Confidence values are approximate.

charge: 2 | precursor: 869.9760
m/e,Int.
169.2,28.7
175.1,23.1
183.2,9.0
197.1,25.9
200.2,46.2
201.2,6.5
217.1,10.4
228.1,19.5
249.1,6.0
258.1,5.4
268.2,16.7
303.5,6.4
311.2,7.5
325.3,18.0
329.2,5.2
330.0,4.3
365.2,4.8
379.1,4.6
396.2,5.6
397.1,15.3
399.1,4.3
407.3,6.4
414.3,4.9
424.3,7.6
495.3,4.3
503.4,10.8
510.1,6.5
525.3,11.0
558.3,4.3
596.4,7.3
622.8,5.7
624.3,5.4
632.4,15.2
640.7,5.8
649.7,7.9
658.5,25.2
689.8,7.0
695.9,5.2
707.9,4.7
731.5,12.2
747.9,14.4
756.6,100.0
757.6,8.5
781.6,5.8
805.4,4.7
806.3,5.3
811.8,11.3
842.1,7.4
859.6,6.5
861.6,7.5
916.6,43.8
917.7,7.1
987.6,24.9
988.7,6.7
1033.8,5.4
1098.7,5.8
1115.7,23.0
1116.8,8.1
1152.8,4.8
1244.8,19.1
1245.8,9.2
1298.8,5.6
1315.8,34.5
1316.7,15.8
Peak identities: 175.1 is y1, 503.4 is y4, 632.4 is y5, 731.5 is y6, 859.6 is y7, 916.6 is y8, 987.6 is y9, 1115.7 is y10, 558.3 is y10²⁺, 1244.8 is y11, 1315.8 is y12, 658.5 is y12²⁺, 707.9 is y13²⁺, 756.6 is y14²⁺, 228.1 is b2, 325.3 is b3, 424.3 is b4, 495.3 is b5, 624.3 is b6, 1098.7 is y10-NH3, 1298.8 is y12-NH3, 407.3 is b4-NH3, 200.2 is a2, 596.4 is a6, 917.7 is y8 isotope, 988.7 is y9 isotope, 1116.8 is y10 isotope, 1245.8 is y11 isotope, 1316.7 is y12 isotope
Proposed sequence: NLPVAEQAGQVETVKR 0.99
PTMs: none
Chemical formula: C74H127N23O25
Calculated mass: 1737.9373 Da
Error: +0.1 ppm
Matched intensity: 64%
From protein: Inosine-5'-monophosphate dehydrogenase (guaB, I7G4D6)
Location: 144-159
Taxon: Mycolicibacterium smegmatis
Neutral mass: 1737.937 Da

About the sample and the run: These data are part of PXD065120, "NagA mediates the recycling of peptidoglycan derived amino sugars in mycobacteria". Material from Mycolicibacterium smegmatis was analysed. Recorded for this sample: material: whole cells; medium: Middlebrook 7H9; time: mid-exponential phase (OD600 0.8); genotype: wild type. The peptides come from proteins digested with trypsin. Spectra from Orbitrap Fusion. MS2 resolution: low (0.5 m/z tolerance).